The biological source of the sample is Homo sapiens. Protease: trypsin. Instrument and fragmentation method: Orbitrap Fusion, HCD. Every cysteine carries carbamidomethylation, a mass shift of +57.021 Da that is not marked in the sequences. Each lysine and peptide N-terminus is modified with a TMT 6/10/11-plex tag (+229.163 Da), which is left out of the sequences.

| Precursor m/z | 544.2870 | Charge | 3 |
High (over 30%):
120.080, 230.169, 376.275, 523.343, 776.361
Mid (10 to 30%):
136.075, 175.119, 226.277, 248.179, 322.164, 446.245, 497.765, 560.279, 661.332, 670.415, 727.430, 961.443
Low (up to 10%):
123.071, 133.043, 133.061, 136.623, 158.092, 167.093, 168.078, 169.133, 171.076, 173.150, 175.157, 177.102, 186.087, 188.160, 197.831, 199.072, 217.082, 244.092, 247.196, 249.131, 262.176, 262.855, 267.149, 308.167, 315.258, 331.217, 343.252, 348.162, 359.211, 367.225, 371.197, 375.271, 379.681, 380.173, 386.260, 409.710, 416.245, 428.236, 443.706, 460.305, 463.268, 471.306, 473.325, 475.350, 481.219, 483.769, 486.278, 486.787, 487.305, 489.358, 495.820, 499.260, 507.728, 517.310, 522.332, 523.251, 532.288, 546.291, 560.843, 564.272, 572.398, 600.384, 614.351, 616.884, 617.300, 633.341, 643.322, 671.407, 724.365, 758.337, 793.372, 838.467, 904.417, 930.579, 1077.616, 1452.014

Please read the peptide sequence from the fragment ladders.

The precursor's neutral mass is 1629.839 Da, given m/z 544.2870 and charge 3+.

y ladder (C-terminus first), start = water + proton (19.018):
y1 376.275: +357.257 = K(+229.16)
y2 523.343: +147.068 = F
y3 670.415: +147.072 = F
y4 727.430: +57.015 = G
Delta (MH+ - last y): 903.42 = a gap of unknown composition

b series (read from the N-terminus; start 1.007, a proton):
b1 359.211: +358.204 = E with the terminal +229.16
b2 446.245: +87.034 = S
b3 560.279: +114.034 = N
b4 661.332: +101.053 = T
b5 776.361: +115.029 = D
b6 904.417: +128.056 = Q
b7 961.443: +57.026 = G
Taking water and the last b ion from MH+ leaves 651.39 = a gap of unknown composition

The spectrum matches ESNTDQGFFK, whose calculated mass is 1629.840 Da.

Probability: 0.99
Labelled peaks: 120.080 is imm. F, 158.092 is internal QG-CO, 186.087 is internal QG, 199.072 is internal TD-H2O, 217.082 is internal TD, 230.169 is intact tag, 244.092 is internal DQ, 262.176 is y2++, 331.217 is a1, 359.211 is b1, 376.275 is y1, 428.236 is b2-H2O, 446.245 is b2, 523.343 is y2, 532.288 is a3, 560.279 is b3, 633.341 is a4, 643.322 is b4-H2O, 661.332 is b4, 670.415 is y3, 727.430 is y4, 776.361 is b5, 838.467 is y5-NH3, 904.417 is b6, 961.443 is b7